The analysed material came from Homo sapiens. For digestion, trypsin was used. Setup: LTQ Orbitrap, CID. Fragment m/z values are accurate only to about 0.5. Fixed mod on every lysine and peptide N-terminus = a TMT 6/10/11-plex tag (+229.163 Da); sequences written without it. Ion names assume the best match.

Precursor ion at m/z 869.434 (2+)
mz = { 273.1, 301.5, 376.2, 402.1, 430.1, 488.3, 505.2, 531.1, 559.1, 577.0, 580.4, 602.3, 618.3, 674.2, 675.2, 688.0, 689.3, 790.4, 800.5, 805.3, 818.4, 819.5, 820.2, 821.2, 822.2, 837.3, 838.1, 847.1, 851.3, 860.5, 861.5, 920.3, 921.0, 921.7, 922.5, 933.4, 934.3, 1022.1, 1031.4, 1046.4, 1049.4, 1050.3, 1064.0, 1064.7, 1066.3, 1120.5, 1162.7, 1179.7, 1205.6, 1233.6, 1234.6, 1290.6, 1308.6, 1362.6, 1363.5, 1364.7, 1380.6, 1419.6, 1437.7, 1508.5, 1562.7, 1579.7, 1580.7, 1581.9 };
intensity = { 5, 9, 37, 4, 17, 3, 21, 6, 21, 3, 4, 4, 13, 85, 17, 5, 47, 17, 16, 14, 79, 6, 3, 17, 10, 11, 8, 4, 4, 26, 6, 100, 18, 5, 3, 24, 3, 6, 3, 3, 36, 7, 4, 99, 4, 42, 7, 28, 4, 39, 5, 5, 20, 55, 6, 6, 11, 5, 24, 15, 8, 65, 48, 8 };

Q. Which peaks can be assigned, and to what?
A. 273.1 [a1], 376.2 [y1], 402.1 [a2], 430.1 [b2], 488.3 [y2-NH3], 505.2 [y2], 531.1 [a3], 559.1 [b3], 618.3 [y3], 674.2 [b4], 675.2 [b4 iso1], 689.3 [y4], 800.5 [y5-H2O], 805.3 [b5], 818.4 [y5], 819.5 [y5 iso1], 860.5 [precursor-H2O^2+], 920.3 [b6], 933.4 [y6], 934.3 [y6 iso1], 1031.4 [b7-H2O], 1046.4 [y7-H2O], 1049.4 [b7], 1050.3 [b7 iso1], 1064.7 [y7], 1120.5 [b8], 1162.7 [y8-NH3], 1179.7 [y8], 1205.6 [a9], 1233.6 [b9], 1234.6 [b9 iso1], 1290.6 [y9-H2O], 1308.6 [y9], 1362.6 [b10], 1363.5 [b10 iso1], 1419.6 [y10-H2O], 1437.7 [y10]

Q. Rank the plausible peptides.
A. {"AEEDMDEAIEK": 0.99}

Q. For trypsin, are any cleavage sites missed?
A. No site was missed.

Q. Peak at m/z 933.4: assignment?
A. m/z 933.4 is due to y6, that is, the last 6 residues (DEAIEK), charge 1+.